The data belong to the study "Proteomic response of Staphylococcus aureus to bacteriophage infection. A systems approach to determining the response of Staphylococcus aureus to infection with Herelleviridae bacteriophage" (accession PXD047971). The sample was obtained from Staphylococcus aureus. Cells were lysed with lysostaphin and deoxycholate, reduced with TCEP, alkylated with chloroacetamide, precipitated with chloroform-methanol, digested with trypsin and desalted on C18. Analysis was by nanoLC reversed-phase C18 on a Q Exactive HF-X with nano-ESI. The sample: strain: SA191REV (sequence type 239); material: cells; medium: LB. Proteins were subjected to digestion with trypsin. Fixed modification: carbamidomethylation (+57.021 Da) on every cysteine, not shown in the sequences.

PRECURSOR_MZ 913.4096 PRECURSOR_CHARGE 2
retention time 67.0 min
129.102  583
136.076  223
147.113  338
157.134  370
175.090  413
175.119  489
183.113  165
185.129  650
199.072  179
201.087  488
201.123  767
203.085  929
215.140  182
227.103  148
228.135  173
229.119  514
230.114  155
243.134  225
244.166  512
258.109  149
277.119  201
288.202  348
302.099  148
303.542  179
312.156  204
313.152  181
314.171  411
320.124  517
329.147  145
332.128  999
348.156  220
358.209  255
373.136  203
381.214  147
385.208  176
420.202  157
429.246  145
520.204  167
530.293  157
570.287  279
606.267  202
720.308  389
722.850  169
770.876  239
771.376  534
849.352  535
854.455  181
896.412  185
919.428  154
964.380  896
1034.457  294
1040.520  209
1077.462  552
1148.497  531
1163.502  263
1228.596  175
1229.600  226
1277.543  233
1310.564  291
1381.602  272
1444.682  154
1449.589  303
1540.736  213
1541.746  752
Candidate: MAELAFEDQCTTANPK 99%
PTMs: only the fixed ones
Calculated monoisotopic mass: 1824.8022 Da
Explained intensity: 33%
Backbone bonds with an ion: 12 of 15
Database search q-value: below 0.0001
Peak identities:
y1-H2O: 129.102
y1: 147.113
a2: 175.090
b2: 203.085
y2: 244.166
int(AEL): 314.171
b3: 332.128
int(AFE): 348.156
y3: 358.209
int(EDQ): 373.136
int(AELA): 385.208
y4: 429.246
int(FEDQ): 520.204
y5: 530.293
y8: 919.428
y9: 1034.457
y10: 1163.502
y11: 1310.564
y12: 1381.602